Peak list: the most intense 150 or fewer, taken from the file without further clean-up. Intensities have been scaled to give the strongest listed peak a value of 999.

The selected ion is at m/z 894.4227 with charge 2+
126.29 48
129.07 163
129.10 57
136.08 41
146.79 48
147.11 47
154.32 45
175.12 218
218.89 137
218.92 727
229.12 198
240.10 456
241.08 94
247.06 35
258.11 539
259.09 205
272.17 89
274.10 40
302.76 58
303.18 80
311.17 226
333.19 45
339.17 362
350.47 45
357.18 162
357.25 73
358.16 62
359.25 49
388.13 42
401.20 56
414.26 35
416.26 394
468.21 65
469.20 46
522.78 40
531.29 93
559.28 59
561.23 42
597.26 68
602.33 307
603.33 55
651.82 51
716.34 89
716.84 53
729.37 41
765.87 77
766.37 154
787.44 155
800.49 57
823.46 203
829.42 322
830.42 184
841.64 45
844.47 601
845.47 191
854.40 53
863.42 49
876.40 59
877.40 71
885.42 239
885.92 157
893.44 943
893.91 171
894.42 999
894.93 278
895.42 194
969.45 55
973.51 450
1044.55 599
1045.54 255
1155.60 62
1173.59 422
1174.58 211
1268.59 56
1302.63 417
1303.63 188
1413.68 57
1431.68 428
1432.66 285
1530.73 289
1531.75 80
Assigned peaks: [(175.12, "y1"), (303.18, "y2"), (416.26, "y3"), (531.29, "y4"), (602.33, "y5"), (787.44, "y6"), (844.47, "y7"), (973.51, "y8"), (1044.55, "y9"), (522.78, "y9^2"), (1173.59, "y10"), (1302.63, "y11"), (651.82, "y11^2"), (1431.68, "y12"), (716.34, "y12^2"), (1530.73, "y13"), (765.87, "y13^2"), (258.11, "b2"), (357.18, "b3"), (1413.68, "y12-18"), (240.10, "b2-18"), (241.08, "b2-17"), (339.17, "b3-18"), (468.21, "b4-18"), (469.20, "b4-17"), (597.26, "b5-18"), (885.42, "precursor-18^2"), (894.42, "precursor^2"), (229.12, "int. VE"), (259.09, "int. EE"), (358.16, "int. VEE"), (388.13, "int. EEE"), (603.33, "y5 iso1"), (716.84, "y12^2 iso1"), (845.47, "y7 iso1"), (885.92, "precursor-18^2 iso1"), (894.93, "precursor^2 iso1"), (1045.54, "y9 iso1"), (1303.63, "y11 iso1"), (1531.75, "y13 iso1")]
Peptide matches:
  EQVEEEAEGK[Carbamidomethyl]ADLQR (90%)
Chemical formula: C72H118N22O31
Monoisotopic mass: 1786.8333 Da
Precursor error: -1.4 ppm
Explained intensity: 64%
Backbone bonds with an ion: 13 of 14
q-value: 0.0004
Measured neutral mass: 1786.831 Da

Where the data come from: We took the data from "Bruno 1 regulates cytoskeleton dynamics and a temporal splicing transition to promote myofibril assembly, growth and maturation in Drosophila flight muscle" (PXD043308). Origin (species): Drosophila melanogaster. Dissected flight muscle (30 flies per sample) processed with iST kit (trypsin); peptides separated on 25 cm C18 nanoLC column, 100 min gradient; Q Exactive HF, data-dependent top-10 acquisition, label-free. The sample: material: flight muscle. Digestion enzyme: trypsin. Recorded with HCD fragmentation (instrument: Q Exactive HF).